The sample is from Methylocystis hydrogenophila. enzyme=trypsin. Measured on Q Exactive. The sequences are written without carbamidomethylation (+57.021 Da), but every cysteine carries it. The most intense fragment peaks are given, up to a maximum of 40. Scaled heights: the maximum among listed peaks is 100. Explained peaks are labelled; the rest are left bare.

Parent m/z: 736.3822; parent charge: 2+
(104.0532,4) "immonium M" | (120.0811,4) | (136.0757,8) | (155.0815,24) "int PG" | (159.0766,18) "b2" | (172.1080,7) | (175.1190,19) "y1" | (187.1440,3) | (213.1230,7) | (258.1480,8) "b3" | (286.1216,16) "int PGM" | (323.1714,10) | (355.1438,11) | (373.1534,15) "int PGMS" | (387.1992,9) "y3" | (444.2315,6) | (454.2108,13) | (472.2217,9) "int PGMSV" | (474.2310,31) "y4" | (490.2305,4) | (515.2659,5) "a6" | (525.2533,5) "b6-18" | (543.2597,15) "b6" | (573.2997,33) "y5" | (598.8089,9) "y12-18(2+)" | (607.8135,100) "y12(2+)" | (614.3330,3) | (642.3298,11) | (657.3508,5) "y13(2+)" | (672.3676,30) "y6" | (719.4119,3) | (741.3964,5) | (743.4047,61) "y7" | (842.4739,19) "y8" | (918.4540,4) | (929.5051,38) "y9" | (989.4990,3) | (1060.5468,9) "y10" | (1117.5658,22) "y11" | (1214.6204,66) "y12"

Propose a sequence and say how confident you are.
TGVPGMSVAVVSPDR
ID confidence: secure

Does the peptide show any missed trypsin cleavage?
There are none.

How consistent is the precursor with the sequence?
The theoretical m/z is 736.3823, which gives an error of -0.1 ppm.

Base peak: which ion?
m/z 607.8135 represents y12(2+), namely the last 12 residues (PGMSVAVVSPDR), charge 2+.

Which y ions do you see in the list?
y1, y3, y4, y5, y6, y7, y8, y9, y10, y11, y12 and y13.